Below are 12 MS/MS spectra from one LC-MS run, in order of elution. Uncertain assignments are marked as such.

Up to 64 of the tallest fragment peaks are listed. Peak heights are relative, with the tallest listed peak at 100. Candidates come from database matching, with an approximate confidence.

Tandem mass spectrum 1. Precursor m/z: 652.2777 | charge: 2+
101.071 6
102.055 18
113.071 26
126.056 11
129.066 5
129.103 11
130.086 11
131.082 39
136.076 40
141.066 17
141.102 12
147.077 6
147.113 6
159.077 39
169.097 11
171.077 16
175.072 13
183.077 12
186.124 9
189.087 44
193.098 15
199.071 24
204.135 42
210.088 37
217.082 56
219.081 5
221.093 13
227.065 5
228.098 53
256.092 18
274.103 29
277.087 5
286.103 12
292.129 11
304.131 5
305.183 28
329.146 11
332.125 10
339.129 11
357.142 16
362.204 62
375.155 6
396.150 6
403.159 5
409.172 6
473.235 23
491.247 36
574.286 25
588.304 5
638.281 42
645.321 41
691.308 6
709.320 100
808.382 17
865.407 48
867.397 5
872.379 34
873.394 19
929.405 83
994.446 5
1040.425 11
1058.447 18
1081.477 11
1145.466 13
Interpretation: ASSEGYAM[Oxidation]EGTK[Carbamidomethyl] [long shot] / ASSEGYAM[Oxidation]E[Carbamidomethyl]GTK [long shot]
Too few site-determining ions to place the modification firmly.
Measured neutral mass: 1302.541 Da
Assignments for the first candidate:
| m/z | ion |
|---|---|
| 204.135 | y1 |
| 305.183 | y2 |
| 362.204 | y3 |
| 491.247 | y4 |
| 638.281 | y5 |
| 709.320 | y6 |
| 872.379 | y7 |
| 929.405 | y8 |
| 1058.447 | y9 |
| 159.077 | b2 |
| 375.155 | b4 |
| 186.124 | y1-H2O |
| 473.235 | y4-H2O |
| 574.286 | y5-CH4SO |
| 645.321 | y6-CH4SO |
| 691.308 | y6-H2O |
| 808.382 | y7-CH4SO |
| 865.407 | y8-CH4SO |
| 994.446 | y9-CH4SO |
| 1081.477 | y10-CH4SO |
| 141.066 | b2-H2O |
| 228.098 | b3-H2O |
| 357.142 | b4-H2O |
| 131.082 | a2 |
| 147.077 | int. SS-CO |
| 175.072 | int. SS |
| 189.087 | int. SE-CO |
| 193.098 | int. GY-CO |
| 199.071 | int. SE-H2O |
| 217.082 | int. SE |
| 219.081 | int. AM[Oxidation] |
| 221.093 | int. GY |
| 256.092 | int. SEG-H2O |
| 274.103 | int. SEG |
| 277.087 | int. M[Oxidation]E |
| 292.129 | int. GYA |
| 102.055 | Imm-E |
| 136.076 | Imm-Y |

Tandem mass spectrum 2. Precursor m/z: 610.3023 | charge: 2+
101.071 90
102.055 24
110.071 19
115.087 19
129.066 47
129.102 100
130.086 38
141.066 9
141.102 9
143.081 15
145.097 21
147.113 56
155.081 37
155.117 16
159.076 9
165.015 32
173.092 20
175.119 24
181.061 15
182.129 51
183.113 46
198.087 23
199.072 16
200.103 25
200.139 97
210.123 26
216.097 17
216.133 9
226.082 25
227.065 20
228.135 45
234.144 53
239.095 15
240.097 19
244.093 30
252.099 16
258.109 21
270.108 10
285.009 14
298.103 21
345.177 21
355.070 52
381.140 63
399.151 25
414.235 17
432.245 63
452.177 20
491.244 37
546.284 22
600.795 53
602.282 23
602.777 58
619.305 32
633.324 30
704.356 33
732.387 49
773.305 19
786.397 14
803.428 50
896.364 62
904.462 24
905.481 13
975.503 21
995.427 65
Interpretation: QDATALQEQSK as its M+1 isotope [near certain]
Mods: none
Explained intensity: 41%
Protein match: serine--tRNA ligase (D9Q98_002864, A0A9D4TU68)
Organism: Chlorella vulgaris
Measured neutral mass: 1218.590 Da (M+1 peak)
Assignments:
| m/z | ion |
|---|---|
| 147.113 | y1 |
| 234.144 | y2 |
| 491.244 | y4 |
| 619.305 | y5 |
| 732.387 | y6 |
| 803.428 | y7 |
| 904.462 | y8 |
| 975.503 | y9 |
| 244.093 | b2 |
| 129.102 | y1-H2O |
| 130.086 | y1-NH3 |
| 216.133 | y2-H2O |
| 345.177 | y3-NH3 |
| 602.282 | y5-NH3 |
| 786.397 | y7-NH3 |
| 226.082 | b2-H2O |
| 227.065 | b2-NH3 |
| 298.103 | b3-NH3 |
| 399.151 | b4-NH3 |
| 101.071 | a1 |
| 216.097 | a2 |
| 600.795 | prec-H2O²⁺ |
| 414.235 | int. TALQ |
| 102.055 | Imm-E |

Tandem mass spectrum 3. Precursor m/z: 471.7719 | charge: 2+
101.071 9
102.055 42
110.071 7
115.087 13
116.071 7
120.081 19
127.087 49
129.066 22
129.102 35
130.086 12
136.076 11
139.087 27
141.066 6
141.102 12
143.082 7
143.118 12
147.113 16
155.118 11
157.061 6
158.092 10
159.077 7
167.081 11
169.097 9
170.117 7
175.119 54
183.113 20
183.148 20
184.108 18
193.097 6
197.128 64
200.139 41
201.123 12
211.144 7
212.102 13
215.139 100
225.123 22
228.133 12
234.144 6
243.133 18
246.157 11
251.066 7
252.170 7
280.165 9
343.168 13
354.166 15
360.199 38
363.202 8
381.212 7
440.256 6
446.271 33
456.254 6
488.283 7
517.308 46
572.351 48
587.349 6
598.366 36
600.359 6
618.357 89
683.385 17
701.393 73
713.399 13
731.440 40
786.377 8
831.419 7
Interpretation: [Carbamidomethyl]-GPLTAGLTR [likely]
Measured neutral mass: 941.529 Da
Assignments:
| m/z | ion |
|---|---|
| 175.119 | y1 |
| 446.271 | y4 |
| 517.308 | y5 |
| 618.357 | y6 |
| 731.440 | y7 |
| 212.102 | b2 |
| 158.092 | y1-NH3 |
| 184.108 | a2 |

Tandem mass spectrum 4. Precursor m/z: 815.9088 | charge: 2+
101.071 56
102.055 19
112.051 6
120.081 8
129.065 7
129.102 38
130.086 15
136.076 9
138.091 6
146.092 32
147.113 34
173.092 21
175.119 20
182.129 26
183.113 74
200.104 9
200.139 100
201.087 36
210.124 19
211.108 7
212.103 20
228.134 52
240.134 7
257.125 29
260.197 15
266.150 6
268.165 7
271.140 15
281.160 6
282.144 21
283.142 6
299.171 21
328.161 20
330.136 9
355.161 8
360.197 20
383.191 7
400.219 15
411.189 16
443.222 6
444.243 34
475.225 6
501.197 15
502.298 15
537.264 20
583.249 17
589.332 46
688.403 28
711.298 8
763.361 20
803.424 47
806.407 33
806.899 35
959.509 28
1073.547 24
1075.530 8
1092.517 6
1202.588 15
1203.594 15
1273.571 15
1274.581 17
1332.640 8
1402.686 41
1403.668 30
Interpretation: QVAEENGVDVSNQIK as its M+1 isotope [near certain]
Mods: none
Explained intensity: 60%
Protein match: acetyl-CoA carboxytransferase (D9Q98_004387, A0A9D4YXV7)
Organism: Chlorella vulgaris
Measured neutral mass: 1629.803 Da (M+1 peak)
Assignments:
| m/z | ion |
|---|---|
| 147.113 | y1 |
| 260.197 | y2 |
| 502.298 | y4 |
| 589.332 | y5 |
| 688.403 | y6 |
| 803.424 | y7 |
| 959.509 | y9 |
| 1073.547 | y10 |
| 1202.588 | y11 |
| 1402.686 | y13 |
| 228.134 | b2 |
| 299.171 | b3 |
| 129.102 | y1-H2O |
| 130.086 | y1-NH3 |
| 210.124 | b2-H2O |
| 211.108 | b2-NH3 |
| 281.160 | b3-H2O |
| 282.144 | b3-NH3 |
| 411.189 | b4-NH3 |
| 711.298 | b7-NH3 |
| 101.071 | a1 |
| 200.139 | a2 |
| 806.407 | prec-H2O²⁺ |
| 806.899 | prec-NH3²⁺ |
| 173.092 | int. AE-CO |
| 201.087 | int. AE |
| 271.140 | int. NGV |
| 443.222 | int. SNQI |
| 102.055 | Imm-E |
| 1203.594 | y11 isotope |

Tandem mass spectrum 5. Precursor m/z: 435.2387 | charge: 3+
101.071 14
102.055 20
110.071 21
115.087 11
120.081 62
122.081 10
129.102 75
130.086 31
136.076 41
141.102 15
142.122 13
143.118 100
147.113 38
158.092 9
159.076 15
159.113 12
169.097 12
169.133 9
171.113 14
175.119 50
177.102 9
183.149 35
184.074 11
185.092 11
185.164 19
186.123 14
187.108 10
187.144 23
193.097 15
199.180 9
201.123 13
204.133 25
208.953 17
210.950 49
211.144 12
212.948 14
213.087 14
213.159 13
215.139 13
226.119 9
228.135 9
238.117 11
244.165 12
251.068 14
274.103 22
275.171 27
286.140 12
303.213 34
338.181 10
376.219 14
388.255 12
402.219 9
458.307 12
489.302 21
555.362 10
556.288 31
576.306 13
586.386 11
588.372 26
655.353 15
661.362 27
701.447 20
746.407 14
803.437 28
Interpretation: ITGDLGGLTGDKR as its M+1 isotope [near certain]
Mods: none
Explained intensity: 18%
Protein match: Mce/MlaD domain-containing protein (D9Q98_003884, A0A9D4YXV5)
Organism: Chlorella vulgaris
Measured neutral mass: 1302.694 Da (M+1 peak)
Assignments:
| m/z | ion |
|---|---|
| 175.119 | y1 |
| 303.213 | y2 |
| 576.306 | y5 |
| 746.407 | y7 |
| 803.437 | y8 |
| 402.219 | y8²⁺ |
| 215.139 | b2 |
| 158.092 | y1-NH3 |
| 556.288 | b12-NH3²⁺ |
| 187.144 | a2 |
| 244.165 | a3 |

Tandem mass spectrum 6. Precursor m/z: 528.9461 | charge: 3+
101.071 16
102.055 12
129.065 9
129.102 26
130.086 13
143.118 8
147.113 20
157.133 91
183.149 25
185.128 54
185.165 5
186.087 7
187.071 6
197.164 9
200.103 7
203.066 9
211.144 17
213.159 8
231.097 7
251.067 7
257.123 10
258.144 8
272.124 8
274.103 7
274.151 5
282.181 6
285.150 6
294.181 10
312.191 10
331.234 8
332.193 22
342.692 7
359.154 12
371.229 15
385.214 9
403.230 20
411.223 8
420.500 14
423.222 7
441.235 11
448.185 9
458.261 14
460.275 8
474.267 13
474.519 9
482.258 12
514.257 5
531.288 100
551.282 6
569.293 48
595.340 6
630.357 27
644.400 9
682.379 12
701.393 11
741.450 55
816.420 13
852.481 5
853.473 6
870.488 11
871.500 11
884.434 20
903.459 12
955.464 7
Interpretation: PITEQISDAVGAAGQK [near certain]
Mods: none
Explained intensity: 57%
Measured neutral mass: 1583.816 Da
Assignments:
| m/z | ion |
|---|---|
| 147.113 | y1 |
| 332.193 | y3 |
| 403.230 | y4 |
| 474.267 | y5 |
| 531.288 | y6 |
| 630.357 | y7 |
| 701.393 | y8 |
| 816.420 | y9 |
| 903.459 | y10 |
| 211.144 | b2 |
| 312.191 | b3 |
| 441.235 | b4 |
| 569.293 | b5 |
| 682.379 | b6 |
| 884.434 | b8 |
| 955.464 | b9 |
| 129.102 | y1-H2O |
| 130.086 | y1-NH3 |
| 258.144 | y2-NH3 |
| 514.257 | y6-NH3 |
| 294.181 | b3-H2O |
| 423.222 | b4-H2O |
| 551.282 | b5-H2O |
| 183.149 | a2 |
| 129.065 | int. GA |
| 186.087 | int. GQ |
| 187.071 | int. DA |
| 200.103 | int. GAA |
| 203.066 | int. SD |
| 231.097 | int. TE |
| 257.123 | int. AGQ |
| 274.103 | int. SDA |
| 359.154 | int. TEQ |
| 101.071 | Imm-Q |
| 102.055 | Imm-E |

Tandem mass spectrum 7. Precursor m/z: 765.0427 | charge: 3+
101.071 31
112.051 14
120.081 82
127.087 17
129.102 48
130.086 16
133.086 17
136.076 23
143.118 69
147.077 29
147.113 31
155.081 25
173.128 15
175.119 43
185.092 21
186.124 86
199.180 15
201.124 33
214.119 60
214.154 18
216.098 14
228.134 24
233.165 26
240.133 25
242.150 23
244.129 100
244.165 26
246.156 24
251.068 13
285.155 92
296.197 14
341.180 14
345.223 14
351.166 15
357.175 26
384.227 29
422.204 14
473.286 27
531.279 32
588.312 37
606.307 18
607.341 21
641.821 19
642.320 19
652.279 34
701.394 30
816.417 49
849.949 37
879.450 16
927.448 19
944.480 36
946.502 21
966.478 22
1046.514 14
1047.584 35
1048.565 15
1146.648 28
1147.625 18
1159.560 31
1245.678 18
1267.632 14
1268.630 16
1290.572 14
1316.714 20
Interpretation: ISLQGTVETGM[Oxidation]SQQDLDQVAR as its M+1 isotope [near certain]
Mods: oxidation on M11
Explained intensity: 24%
Protein match: OsmC-like protein (D9Q98_003110, A0A9D4YYP7)
Organism: Chlorella vulgaris
Measured neutral mass: 2292.106 Da (M+1 peak)
Assignments:
| m/z | ion |
|---|---|
| 175.119 | y1 |
| 246.156 | y2 |
| 345.223 | y3 |
| 473.286 | y4 |
| 588.312 | y5 |
| 701.394 | y6 |
| 816.417 | y7 |
| 944.480 | y8 |
| 1159.560 | y10 |
| 1046.514 | y19²⁺ |
| 201.124 | b2 |
| 927.448 | y8-NH3 |
| 296.197 | b3-H2O |
| 173.128 | a2 |
| 357.175 | int. QDL |
| 101.071 | Imm-Q |

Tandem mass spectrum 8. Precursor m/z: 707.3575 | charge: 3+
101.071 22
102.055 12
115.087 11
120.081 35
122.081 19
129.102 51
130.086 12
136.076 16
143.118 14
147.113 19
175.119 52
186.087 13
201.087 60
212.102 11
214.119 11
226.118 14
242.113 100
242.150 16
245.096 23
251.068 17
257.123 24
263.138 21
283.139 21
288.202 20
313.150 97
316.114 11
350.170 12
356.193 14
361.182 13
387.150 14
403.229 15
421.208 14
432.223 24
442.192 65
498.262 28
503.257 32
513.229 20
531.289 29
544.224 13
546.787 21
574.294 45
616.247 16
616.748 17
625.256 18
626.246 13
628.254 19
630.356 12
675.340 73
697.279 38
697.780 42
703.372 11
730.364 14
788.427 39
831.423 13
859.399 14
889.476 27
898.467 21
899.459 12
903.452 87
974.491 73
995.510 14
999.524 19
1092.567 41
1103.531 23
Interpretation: AGLEPFPM[Oxidation]PAPPPAPVTEER as its M+1 isotope [very likely]
Mods: oxidation on M8
Explained intensity: 17%
Protein match: NADH:ubiquinone oxidoreductase intermediate-associated protein 30 domain-containing protein (D9Q98_006095, A0A9D4Z0J5)
Organism: Chlorella vulgaris
Measured neutral mass: 2119.051 Da (M+1 peak)
Assignments:
| m/z | ion |
|---|---|
| 175.119 | y1 |
| 730.364 | y6 |
| 898.467 | y8 |
| 995.510 | y9 |
| 498.262 | y9²⁺ |
| 1092.567 | y10 |
| 546.787 | y10²⁺ |
| 242.150 | b3 |
| 859.399 | b8 |
| 101.071 | a2 |
| 102.055 | Imm-E |
| 120.081 | Imm-F |

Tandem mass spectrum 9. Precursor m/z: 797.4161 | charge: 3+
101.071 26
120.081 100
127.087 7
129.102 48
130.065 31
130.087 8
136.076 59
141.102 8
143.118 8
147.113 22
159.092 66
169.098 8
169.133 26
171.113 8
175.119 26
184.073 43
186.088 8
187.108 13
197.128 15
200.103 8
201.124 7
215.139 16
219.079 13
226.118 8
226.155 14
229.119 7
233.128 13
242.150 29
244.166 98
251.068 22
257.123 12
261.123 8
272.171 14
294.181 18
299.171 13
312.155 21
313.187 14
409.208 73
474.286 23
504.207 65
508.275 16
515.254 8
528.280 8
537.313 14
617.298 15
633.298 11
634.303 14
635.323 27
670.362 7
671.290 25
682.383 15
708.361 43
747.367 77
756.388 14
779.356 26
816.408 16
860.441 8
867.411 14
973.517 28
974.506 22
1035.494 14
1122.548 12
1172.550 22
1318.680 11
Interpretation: LQLAQQYGAPPVDFLPYQDPK as its M+2 isotope [very likely]
Mods: none
Explained intensity: 56%
Protein match: UspA domain-containing protein (D9Q98_009032, A0A9D4TH10)
Organism: Chlorella vulgaris
Measured neutral mass: 2389.226 Da (M+2 peak)
Assignments:
| m/z | ion |
|---|---|
| 147.113 | y1 |
| 244.166 | y2 |
| 747.367 | y6 |
| 860.441 | y7 |
| 1122.548 | y9 |
| 1318.680 | y11 |
| 708.361 | y12²⁺ |
| 242.150 | b2 |
| 682.383 | b6 |
| 973.517 | b9 |
| 129.102 | y1-H2O |
| 130.087 | y1-NH3 |
| 226.155 | y2-H2O |
| 633.298 | y5-NH3 |
| 537.313 | b5-NH3 |
| 226.118 | int. GAP |
| 294.181 | int. PPV |
| 312.155 | int. PVD |
| 313.187 | int. QLA |
| 409.208 | int. PPVD |
| 504.207 | int. PYQD |
| 101.071 | Imm-Q |
| 120.081 | Imm-F |
| 136.076 | Imm-Y |
| 634.303 | y5-NH3 isotope |

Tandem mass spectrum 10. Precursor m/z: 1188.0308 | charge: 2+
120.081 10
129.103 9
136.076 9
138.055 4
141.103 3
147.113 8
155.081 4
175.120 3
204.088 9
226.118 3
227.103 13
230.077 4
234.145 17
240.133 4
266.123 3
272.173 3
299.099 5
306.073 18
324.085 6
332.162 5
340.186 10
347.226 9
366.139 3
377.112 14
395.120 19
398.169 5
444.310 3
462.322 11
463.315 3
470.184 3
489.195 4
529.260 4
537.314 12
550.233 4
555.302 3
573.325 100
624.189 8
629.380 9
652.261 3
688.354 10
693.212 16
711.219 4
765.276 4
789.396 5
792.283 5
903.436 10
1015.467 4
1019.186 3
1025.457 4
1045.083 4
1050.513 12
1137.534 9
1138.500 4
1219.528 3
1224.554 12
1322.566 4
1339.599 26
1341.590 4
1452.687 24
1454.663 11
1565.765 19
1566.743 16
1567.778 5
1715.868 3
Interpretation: C[Trioxidation]ATADNSVIIDSSFNTDPELSK [very likely]
Mods: trioxidation on C1
Explained intensity: 68%
Protein match: Limiting CO2-inducible protein B/C beta carbonyic anhydrase domain-containing protein (D9Q98_008914, A0A9D4TGW2)
Organism: Chlorella vulgaris
Measured neutral mass: 2374.047 Da
Assignments:
| m/z | ion |
|---|---|
| 147.113 | y1 |
| 234.145 | y2 |
| 347.226 | y3 |
| 573.325 | y5 |
| 688.354 | y6 |
| 789.396 | y7 |
| 903.436 | y8 |
| 1050.513 | y9 |
| 1137.534 | y10 |
| 1224.554 | y11 |
| 1339.599 | y12 |
| 1452.687 | y13 |
| 1565.765 | y14 |
| 324.085 | b3 |
| 395.120 | b4 |
| 624.189 | b6 |
| 711.219 | b7 |
| 129.103 | y1-H2O |
| 1322.566 | y12-NH3 |
| 306.073 | b3-H2O |
| 377.112 | b4-H2O |
| 693.212 | b7-H2O |
| 792.283 | b8-H2O |
| 227.103 | int. PE |
| 230.077 | int. DN |
| 340.186 | int. PEL |
| 120.081 | Imm-F |

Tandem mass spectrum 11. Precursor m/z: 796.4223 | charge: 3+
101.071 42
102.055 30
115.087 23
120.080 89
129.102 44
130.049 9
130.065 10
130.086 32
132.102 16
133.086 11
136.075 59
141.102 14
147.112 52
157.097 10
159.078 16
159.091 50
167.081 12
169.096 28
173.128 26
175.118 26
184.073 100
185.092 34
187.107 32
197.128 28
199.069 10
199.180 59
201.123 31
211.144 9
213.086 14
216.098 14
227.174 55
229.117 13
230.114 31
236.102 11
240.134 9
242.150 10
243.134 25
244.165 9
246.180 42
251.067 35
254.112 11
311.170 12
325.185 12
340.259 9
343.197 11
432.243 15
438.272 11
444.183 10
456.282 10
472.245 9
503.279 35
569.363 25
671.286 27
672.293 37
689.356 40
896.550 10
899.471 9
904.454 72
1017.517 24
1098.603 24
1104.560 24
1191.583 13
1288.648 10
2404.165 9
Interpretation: LLLTQLDVSDPSSISQWAADVK as its M+1 isotope [near certain]
Mods: none
Explained intensity: 43%
Protein match: C-factor (D9Q98_005997, A0A9D4TWZ8)
Organism: Chlorella vulgaris
Measured neutral mass: 2386.245 Da (M+1 peak)
Assignments:
| m/z | ion |
|---|---|
| 147.112 | y1 |
| 246.180 | y2 |
| 432.243 | y4 |
| 503.279 | y5 |
| 689.356 | y6 |
| 904.454 | y8 |
| 1017.517 | y9 |
| 1104.560 | y10 |
| 1191.583 | y11 |
| 1288.648 | y12 |
| 227.174 | b2 |
| 340.259 | b3 |
| 569.363 | b5 |
| 896.550 | b8 |
| 1098.603 | b10 |
| 129.102 | y1-H2O |
| 130.086 | y1-NH3 |
| 343.197 | y3-H2O |
| 199.180 | a2 |
| 444.183 | int. WAAD |
| 456.282 | int. LLTQ |
| 101.071 | Imm-Q |
| 159.091 | Imm-W |

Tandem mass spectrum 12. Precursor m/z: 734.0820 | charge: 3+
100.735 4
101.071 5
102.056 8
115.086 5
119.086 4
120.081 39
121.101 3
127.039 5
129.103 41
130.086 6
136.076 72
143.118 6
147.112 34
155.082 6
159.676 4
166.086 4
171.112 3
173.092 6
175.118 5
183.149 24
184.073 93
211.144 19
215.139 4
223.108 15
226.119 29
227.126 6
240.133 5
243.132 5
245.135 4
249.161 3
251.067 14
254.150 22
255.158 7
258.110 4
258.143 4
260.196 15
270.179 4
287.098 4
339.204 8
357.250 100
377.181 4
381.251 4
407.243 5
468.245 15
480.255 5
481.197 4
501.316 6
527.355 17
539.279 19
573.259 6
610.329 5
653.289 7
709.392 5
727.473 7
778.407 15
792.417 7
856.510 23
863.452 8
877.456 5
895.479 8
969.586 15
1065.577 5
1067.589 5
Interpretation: ATVPQIEAAVSYLESLGIPLK as its M+1 isotope [very likely]
Mods: none
Explained intensity: 64%
Protein match: Uncharacterized protein (D9Q98_003643, A0A9D4TUF2)
Organism: Chlorella vulgaris
Measured neutral mass: 2199.224 Da (M+1 peak)
Assignments:
| m/z | ion |
|---|---|
| 147.112 | y1 |
| 260.196 | y2 |
| 357.250 | y3 |
| 527.355 | y5 |
| 727.473 | y7 |
| 856.510 | y8 |
| 969.586 | y9 |
| 173.092 | b2 |
| 1067.589 | b11 |
| 129.103 | y1-H2O |
| 130.086 | y1-NH3 |
| 155.082 | b2-H2O |
| 254.150 | b3-H2O |
| 480.255 | b5-NH3 |
| 792.417 | b8-H2O |
| 863.452 | b9-H2O |
| 143.118 | int. AV-CO |
| 171.112 | int. AV |
| 183.149 | int. IP-CO |
| 211.144 | int. IP |
| 215.139 | int. IE-CO |
| 226.119 | int. PQ |
| 240.133 | int. AVS-H2O |
| 243.132 | int. IE |
| 258.143 | int. AVS |
| 339.204 | int. PQI |
| 381.251 | int. LGIP |
| 468.245 | int. PQIE |
| 539.279 | int. PQIEA |
| 101.071 | Imm-Q |
| 102.056 | Imm-E |
| 136.076 | Imm-Y |

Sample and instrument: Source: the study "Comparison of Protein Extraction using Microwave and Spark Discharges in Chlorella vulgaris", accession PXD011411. The biological source of the sample is Chlorella vulgaris. The study compares protein extraction from the green alga Chlorella vulgaris by classical microwave treatment and by a self-developed spark discharge (plasma), and looks at protein modifications to judge which method is gentler. Proteins were recovered from the supernatant and the pellet, processed either directly after treatment or after 2 h incubation on ice. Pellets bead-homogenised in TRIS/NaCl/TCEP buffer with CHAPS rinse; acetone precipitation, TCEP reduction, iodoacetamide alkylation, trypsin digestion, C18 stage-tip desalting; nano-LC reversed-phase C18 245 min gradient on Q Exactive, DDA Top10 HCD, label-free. The sample: material: whole cells; treatment: spark discharge; extract: pellet; time: directly processed. Enzyme used for proteolysis: trypsin. Spectra were acquired by HCD fragmentation; the instrument was Q Exactive.